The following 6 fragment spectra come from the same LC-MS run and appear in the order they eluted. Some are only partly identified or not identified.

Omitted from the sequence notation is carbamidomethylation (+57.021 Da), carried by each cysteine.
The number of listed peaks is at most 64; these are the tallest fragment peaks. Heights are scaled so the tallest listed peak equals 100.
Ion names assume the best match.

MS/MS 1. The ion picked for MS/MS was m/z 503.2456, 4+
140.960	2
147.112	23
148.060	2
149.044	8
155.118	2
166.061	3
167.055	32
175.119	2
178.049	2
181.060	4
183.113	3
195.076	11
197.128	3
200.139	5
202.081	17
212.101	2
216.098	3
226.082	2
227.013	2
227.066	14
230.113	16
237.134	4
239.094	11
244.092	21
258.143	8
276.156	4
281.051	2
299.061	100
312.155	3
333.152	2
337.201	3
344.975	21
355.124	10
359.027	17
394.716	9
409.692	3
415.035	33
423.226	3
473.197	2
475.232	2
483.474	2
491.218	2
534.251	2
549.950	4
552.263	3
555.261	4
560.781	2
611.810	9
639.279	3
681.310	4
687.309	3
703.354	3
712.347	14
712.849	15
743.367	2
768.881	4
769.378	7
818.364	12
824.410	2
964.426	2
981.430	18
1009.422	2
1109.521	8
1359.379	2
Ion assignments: 147.112 -> y1 +K, 276.156 -> y2 +E, 423.226 -> y3 +F, 552.263 -> y4 +E, 681.310 -> y5 +E, 818.364 -> y6 +H, 409.692 -> y6^2, 981.430 -> y7 +Y, 491.218 -> y7^2, 1109.521 -> y8 +K, 555.261 -> y8^2, 611.810 -> y9^2 +I, 712.347 -> y11^2 +SN, 475.232 -> y11^3, 768.881 -> y12^2 +I, 230.113 -> b2 +TQ, 473.197 -> b4 +DQ, 258.143 -> y2-18, 534.251 -> y4-18, 703.354 -> y11-18^2, 824.410 -> y13-17^2, 212.101 -> b2-18, 712.849 -> y11^2 isotope, 769.378 -> y12^2 isotope
Best candidate: TQDQISNIKYHEEFEK picked at isotope +1 - 90%
PTMs: none | Explained intensity: 32% | Source protein: LIM and SH3 domain protein 1 (LASP1, Q14847)

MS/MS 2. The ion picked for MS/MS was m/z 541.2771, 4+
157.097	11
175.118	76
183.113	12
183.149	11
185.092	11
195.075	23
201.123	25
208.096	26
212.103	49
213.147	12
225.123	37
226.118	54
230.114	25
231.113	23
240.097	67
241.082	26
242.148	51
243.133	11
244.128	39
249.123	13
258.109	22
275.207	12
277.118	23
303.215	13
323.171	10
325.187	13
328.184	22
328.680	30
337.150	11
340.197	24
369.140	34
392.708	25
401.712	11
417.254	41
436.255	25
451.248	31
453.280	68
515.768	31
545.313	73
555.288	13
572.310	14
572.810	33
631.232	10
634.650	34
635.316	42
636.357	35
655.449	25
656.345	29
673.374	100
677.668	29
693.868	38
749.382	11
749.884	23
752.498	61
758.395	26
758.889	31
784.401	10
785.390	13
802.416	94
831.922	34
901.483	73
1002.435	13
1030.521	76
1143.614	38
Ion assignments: 175.118 -> y1 +R, 303.215 -> y2 +K, 417.254 -> y3 +N, 545.313 -> y4 +Q, 673.374 -> y5 +Q, 802.416 -> y6 +E, 401.712 -> y6^2, 901.483 -> y7 +V, 451.248 -> y7^2, 1030.521 -> y8 +E, 515.768 -> y8^2, 1143.614 -> y9 +L, 572.310 -> y9^2, 636.357 -> y10^2 +K, 693.868 -> y11^2 +D, 758.395 -> y12^2 +E, 831.922 -> y13^2 +F, 242.148 -> b2 +LQ, 656.345 -> y5-17, 328.680 -> y5-17^2, 784.401 -> y6-18, 785.390 -> y6-17, 392.708 -> y6-18^2, 749.382 -> y12-18^2, 749.884 -> y12-17^2, 225.123 -> b2-17, 230.114 -> internal QE-28, 240.097 -> internal QE-18, 243.133 -> internal LE, 244.128 -> internal DK, 249.123 -> internal EF-28, 258.109 -> internal QE, 277.118 -> internal EF, 572.810 -> y9^2 isotope
Best candidate: LQQEFEDKLEVEQQNKR picked at isotope +1 - 90%
PTMs: none | Explained intensity: 63% | Source protein: Unconventional myosin-XVIIIa (MYO18A, Q92614)

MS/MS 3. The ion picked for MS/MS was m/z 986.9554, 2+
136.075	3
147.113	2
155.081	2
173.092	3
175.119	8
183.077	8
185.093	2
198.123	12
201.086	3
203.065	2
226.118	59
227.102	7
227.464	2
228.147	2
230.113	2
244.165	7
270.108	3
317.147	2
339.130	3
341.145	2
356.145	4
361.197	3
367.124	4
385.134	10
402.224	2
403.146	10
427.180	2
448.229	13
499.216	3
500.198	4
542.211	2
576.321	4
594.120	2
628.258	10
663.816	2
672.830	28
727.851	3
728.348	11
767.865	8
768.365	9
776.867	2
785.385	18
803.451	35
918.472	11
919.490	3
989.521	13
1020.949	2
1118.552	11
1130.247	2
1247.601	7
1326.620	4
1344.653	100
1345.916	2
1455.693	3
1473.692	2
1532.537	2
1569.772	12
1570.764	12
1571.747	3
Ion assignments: 175.119 -> y1 +R, 361.197 -> y2 +W, 448.229 -> y3 +S, 576.321 -> y4 +K, 803.451 -> y7 +GGL, 918.472 -> y8 +D, 989.521 -> y9 +A, 1118.552 -> y10 +E, 1247.601 -> y11 +E, 1344.653 -> y12 +P, 672.830 -> y12^2, 1569.772 -> y14 +PQ, 785.385 -> y14^2, 201.086 -> b2 +EA, 403.146 -> b4 +SD, 500.198 -> b5 +P, 628.258 -> b6 +Q, 1455.693 -> y13-17, 727.851 -> y13-18^2, 728.348 -> y13-17^2, 776.867 -> y14-17^2, 183.077 -> b2-18, 270.108 -> b3-18, 385.134 -> b4-18, 173.092 -> a2, 198.123 -> internal PQ-28, 203.065 -> internal SD, 226.118 -> internal PQ, 227.102 -> internal PE, 341.145 -> internal DPQ, 356.145 -> internal PEE, 427.180 -> internal PEEA, 542.211 -> internal PEEAD, 1570.764 -> y14 isotope
Best candidate: EASDPQPEEADGGLKSWR picked at isotope +1 - 90%
PTMs: none | Explained intensity: 85% | Source protein: F-actin-capping protein subunit alpha-1 (CAPZA1, P52907)

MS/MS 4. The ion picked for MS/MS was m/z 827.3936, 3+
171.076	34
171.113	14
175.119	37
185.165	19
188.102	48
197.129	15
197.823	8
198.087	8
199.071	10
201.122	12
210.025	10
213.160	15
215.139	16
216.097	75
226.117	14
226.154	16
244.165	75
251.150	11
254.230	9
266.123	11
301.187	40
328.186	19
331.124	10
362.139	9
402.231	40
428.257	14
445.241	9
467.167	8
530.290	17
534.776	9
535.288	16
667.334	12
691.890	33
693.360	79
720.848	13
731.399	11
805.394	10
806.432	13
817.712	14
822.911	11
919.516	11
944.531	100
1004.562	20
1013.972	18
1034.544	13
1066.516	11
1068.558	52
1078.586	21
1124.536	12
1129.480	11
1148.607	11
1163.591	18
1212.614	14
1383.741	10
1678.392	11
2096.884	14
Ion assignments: 244.165 -> y2 +PK, 301.187 -> y3 +G, 402.231 -> y4 +T, 530.290 -> y5 +Q, 693.360 -> y6 +Y, 806.432 -> y7 +I, 919.516 -> y8 +L, 1034.544 -> y9 +D, 216.097 -> b2 +NT, 331.124 -> b3 +D, 226.154 -> y2-18, 1066.516 -> y18-17^2, 198.087 -> b2-18, 199.071 -> b2-17, 188.102 -> a2
Best candidate: NTDYTELHQQNTDLIYQTGPK picked at isotope +1 - 70% / NTDYTELHQQ(+0.98)NTDLIYQTGPK - 5% / NTDYTELHQQN(+0.98)TDLIYQTGPK - 5% / NTDYTELHQ(+0.98)QNTDLIYQTGPK - 5%
Source protein: Golgin subfamily A member 5 (GOLGA5, Q8TBA6)

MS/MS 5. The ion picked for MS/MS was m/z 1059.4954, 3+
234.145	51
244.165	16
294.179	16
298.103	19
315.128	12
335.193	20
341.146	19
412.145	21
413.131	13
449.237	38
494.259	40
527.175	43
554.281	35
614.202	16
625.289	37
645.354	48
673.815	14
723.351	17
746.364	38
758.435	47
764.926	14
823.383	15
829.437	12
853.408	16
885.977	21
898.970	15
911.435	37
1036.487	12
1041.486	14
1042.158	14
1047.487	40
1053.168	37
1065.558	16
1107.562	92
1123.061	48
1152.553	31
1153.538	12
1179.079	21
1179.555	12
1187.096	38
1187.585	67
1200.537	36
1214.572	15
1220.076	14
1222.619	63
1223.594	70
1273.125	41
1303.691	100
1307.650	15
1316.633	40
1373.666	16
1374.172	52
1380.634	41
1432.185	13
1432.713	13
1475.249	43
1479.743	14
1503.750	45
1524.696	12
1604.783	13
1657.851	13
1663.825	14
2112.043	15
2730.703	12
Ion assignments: 234.145 -> y2 +SK, 335.193 -> y3 +T, 449.237 -> y4 +N, 645.354 -> y6 +PV, 758.435 -> y7 +L, 764.926 -> y13^2, 1657.851 -> y14 +E, 829.437 -> y14^2, 885.977 -> y15^2 +L, 1065.558 -> y18^2 +TEE, 1123.061 -> y19^2 +D, 1187.096 -> y20^2 +Q, 1222.619 -> y21^2 +A, 1273.125 -> y22^2 +T, 1316.633 -> y23^2 +S, 1373.666 -> y24^2 +N, 315.128 -> b3 +QGE, 2112.043 -> y18-18, 1307.650 -> y23-18^2, 298.103 -> b3-17, 412.145 -> b4-18, 413.131 -> b4-17, 527.175 -> b5-17, 614.202 -> b6-17, 1200.537 -> b21-18^2, 1053.168 -> prec-18^3, 1374.172 -> y24^2 isotope
Best candidate: QGEDNSTAQDTEELEKEIREDLPVNTSK picked at isotope +1 - 75% / QGEDN(+0.98)STAQDTEELEKEIREDLPVNTSK - 10%
Source protein: Protein LYRIC (MTDH, Q86UE4)

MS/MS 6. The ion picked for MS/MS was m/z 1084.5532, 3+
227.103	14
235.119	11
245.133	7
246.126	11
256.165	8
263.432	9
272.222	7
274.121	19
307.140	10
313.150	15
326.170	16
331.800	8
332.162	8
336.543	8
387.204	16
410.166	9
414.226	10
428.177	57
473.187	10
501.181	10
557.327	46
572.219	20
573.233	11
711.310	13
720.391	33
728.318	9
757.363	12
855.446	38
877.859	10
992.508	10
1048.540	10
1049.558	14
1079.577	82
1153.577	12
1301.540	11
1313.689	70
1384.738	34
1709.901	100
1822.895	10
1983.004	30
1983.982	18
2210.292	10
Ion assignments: 557.327 -> y5, 720.391 -> y6 +Y, 1079.577 -> y9 +PVY, 1313.689 -> y11 +PH, 1384.738 -> y12 +A, 1709.901 -> y15 +PEV, 855.446 -> y15^2, 1983.004 -> y17 +CL, 1048.540 -> y18^2 +I, 227.103 -> internal PE, 235.119 -> internal PH, 246.126 -> internal IC-28, 256.165 -> internal AAL, 274.121 -> internal IC, 313.150 -> internal PNT, 326.170 -> internal PEV, 332.162 -> internal YPA, 387.204 -> internal LIC, 428.177 -> internal PNTD, 757.363 -> internal PHPVYY
Best candidate: SNPNTDSAAALLICLPEVAPHPVYYPALEK picked at isotope +1 - 85%
PTMs: only the fixed ones | Explained intensity: 73% | Source protein: Phosphatidylinositol 4,5-bisphosphate 3-kinase catalytic subunit delta isoform (PIK3CD, O00329)

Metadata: The sample analysed here came from Homo sapiens. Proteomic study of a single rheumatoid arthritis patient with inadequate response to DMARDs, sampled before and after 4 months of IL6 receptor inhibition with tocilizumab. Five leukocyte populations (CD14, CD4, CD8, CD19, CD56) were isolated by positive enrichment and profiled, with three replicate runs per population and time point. Sample conditions: clinical group: rheumatoid arthritis; material: CD4+ T cells; method: LC-MS/MS Q Exactive. Protease used: trypsin. Peptides were fragmented with HCD.